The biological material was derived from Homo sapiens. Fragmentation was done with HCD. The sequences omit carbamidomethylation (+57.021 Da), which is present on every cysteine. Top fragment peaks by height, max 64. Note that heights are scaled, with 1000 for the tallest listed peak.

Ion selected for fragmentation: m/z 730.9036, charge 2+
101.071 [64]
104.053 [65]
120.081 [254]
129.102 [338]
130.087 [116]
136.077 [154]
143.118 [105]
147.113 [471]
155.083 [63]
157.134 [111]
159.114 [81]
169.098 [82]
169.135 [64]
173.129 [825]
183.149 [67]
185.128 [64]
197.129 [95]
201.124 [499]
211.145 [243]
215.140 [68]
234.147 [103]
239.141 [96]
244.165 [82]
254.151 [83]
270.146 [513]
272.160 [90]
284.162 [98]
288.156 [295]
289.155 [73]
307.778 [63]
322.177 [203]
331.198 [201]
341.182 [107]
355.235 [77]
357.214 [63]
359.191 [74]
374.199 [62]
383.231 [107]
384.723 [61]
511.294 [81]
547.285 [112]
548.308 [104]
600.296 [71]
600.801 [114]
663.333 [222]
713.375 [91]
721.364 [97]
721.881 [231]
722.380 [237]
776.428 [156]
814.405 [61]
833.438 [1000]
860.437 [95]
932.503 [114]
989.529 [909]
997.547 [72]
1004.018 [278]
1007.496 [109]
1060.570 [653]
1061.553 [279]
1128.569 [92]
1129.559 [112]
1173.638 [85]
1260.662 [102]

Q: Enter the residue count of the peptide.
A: 15 residues long.

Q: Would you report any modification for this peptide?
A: No, nothing to report.

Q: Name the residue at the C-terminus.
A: Lysine, symbol K.

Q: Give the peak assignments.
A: y1-H2O = 129.102, y1-NH3 = 130.087, y1 = 147.113, internal-IA-CO = 157.134, a2 = 173.129, internal-IA = 185.128, b2 = 201.124, internal-SIA-H2O = 254.151, b3-H2O = 270.146, internal-SIA = 272.160, b3 = 288.156, y3-NH3 = 357.214, b4-H2O = 383.231, b6-H2O = 511.294, y5 = 548.308, y6 = 663.333, parent-NH3++ = 722.380, y7 = 776.428, y8 = 833.438, y9 = 932.503, y10 = 989.529, y11 = 1060.570, y12 = 1173.638

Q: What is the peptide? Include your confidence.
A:
1. SLSIAGVGLDSSNLK | high

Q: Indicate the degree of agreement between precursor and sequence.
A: Error +3.0 ppm vs. calculated m/z 730.9014.

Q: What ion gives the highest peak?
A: m/z: 833.438 | Ion: y8 | Description: the last 8 residues (GLDSSNLK), charge 1+

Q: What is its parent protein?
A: Structural maintenance of chromosomes flexible hinge domain-containing protein 1 (SMCHD1, A6NHR9), residues 1193 to 1207.

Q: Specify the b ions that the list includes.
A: b2 and b3.